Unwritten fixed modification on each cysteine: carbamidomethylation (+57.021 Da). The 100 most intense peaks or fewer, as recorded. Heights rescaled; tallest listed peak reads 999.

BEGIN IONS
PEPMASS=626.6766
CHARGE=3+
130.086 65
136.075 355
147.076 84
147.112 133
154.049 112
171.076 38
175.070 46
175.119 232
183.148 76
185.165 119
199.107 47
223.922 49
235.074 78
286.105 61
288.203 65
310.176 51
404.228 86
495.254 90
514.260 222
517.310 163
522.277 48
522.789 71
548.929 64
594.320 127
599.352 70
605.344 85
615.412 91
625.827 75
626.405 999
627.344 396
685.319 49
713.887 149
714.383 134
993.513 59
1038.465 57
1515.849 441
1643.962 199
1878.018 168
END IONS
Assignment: SM[+15.9949]KPLRLEDVVVGQYK
Est. probability: 90%
Alternative assignments: none close
Modified residues: oxidation on M2
Bonds covered: 6 of 15
Observed mass: 1877.008 Da
Stretches of unproven order: S1-M2, P4-V11, G13-Q14
Peak labels:
m/z 147.11: y1 +K
m/z 310.18: y2 +Y
m/z 495.25: y4 +GQ
m/z 594.32: y5 +V
m/z 1515.85: y13
m/z 235.07: b2 +SM[+15.9949]
m/z 130.09: y1-NH3
m/z 147.08: y2-NH3²⁺
m/z 171.08: b2-CH4SO
m/z 605.34: prec-CH4SO³⁺
m/z 1878.02: prec
m/z 514.26: internal-RLED
m/z 136.08: immonium Y

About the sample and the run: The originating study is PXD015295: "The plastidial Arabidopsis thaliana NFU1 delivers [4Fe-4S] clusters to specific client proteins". The material is from Arabidopsis thaliana. Conditions of this sample: material: seedlings; time: 14 days; extract: anti-GFP co-immunoprecipitate. Cleaved with trypsin. Measurements were performed with Q Exactive as the instrument. These are deconvoluted peaks, so an ion of higher charge, the precursor included, can appear at its 1+ m/z.